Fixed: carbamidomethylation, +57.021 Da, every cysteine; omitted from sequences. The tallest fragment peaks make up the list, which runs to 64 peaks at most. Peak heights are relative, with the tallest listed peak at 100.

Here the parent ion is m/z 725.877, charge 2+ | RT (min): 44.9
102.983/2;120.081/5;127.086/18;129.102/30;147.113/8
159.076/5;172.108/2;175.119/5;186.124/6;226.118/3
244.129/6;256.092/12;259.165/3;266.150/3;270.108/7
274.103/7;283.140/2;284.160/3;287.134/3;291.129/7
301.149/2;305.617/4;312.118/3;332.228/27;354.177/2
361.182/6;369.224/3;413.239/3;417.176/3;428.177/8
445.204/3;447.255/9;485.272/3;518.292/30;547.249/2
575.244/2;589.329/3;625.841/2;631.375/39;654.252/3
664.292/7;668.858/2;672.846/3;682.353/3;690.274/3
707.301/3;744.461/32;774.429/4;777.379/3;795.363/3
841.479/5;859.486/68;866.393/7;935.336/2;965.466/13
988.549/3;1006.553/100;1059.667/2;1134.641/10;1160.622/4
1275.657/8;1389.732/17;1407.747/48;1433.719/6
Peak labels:
| m/z | ion |
|---|---|
| 147.113 | y1 +K |
| 332.228 | y3 +GK |
| 447.255 | y4 +D |
| 518.292 | y5 +A |
| 631.375 | y6 +I |
| 744.461 | y7 +I |
| 859.486 | y8 +D |
| 1006.553 | y9 +F |
| 589.329 | y10++ +K[Carbamyl] |
| 159.076 | b2 +AS |
| 274.103 | b3 +D |
| 445.204 | b4 +K[Carbamyl] |
| 707.301 | b6 +FD |
| 129.102 | y1-H2O |
| 841.479 | y8-H2O |
| 988.549 | y9-H2O |
| 1160.622 | y10-NH3 |
| 1275.657 | y11-NH3 |
| 256.092 | b3-H2O |
| 428.177 | b4-NH3 |
| 575.244 | b5-NH3 |
| 690.274 | b6-NH3 |
| 186.124 | int(GK) |
| 287.134 | int(DK[Carbamyl]) |
| 301.149 | int(DGK) |
| 413.239 | int(DIIA) |
| 120.081 | immonium F |
Likeliest peptide: ASDK[Carbamyl]FDIIADGKK
Reliability: probable, 90%
Calculated monoisotopic mass: 1449.7464 Da | Bond coverage: 10 of 12 | Measured neutral mass: 1449.739 Da

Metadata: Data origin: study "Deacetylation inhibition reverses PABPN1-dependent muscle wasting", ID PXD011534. The sample under study is from Mus musculus. Sample details: genotype: PABPN1 knockdown (shRNA); extract: acetyl-lysine peptide enrichment. The digesting enzyme was trypsin. The peptides were measured on Q Exactive.